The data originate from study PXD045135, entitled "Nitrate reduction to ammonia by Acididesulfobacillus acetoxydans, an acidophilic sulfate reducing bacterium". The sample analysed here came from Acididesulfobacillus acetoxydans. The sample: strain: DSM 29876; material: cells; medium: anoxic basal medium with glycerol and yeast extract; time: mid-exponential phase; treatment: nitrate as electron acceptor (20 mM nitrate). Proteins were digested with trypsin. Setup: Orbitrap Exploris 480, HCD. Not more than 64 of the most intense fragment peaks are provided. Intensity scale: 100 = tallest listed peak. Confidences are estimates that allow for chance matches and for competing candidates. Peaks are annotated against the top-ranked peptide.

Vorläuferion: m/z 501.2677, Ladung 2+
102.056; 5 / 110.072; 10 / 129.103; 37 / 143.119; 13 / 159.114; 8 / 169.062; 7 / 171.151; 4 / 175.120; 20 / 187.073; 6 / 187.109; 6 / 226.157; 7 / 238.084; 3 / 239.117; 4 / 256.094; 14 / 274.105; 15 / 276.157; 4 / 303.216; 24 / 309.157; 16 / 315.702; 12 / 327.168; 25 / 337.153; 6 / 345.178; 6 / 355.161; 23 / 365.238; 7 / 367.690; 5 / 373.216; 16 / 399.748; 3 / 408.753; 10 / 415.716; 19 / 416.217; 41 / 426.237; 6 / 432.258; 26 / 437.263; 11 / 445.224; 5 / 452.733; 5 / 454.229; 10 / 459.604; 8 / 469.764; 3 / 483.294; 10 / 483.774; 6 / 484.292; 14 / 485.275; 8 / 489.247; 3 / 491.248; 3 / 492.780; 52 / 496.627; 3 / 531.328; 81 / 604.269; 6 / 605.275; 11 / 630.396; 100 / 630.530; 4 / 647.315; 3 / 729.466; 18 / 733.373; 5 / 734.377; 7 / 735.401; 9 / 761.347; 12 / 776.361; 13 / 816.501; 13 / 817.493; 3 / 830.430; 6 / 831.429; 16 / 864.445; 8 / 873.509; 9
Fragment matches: 416.22 -> y4, 274.11 -> b3, 129.10 -> y1-H2O, 256.09 -> b3-H2O
Assignment: TGDLAKPGDK (0.60)
Neutral mass: 1000.521 Da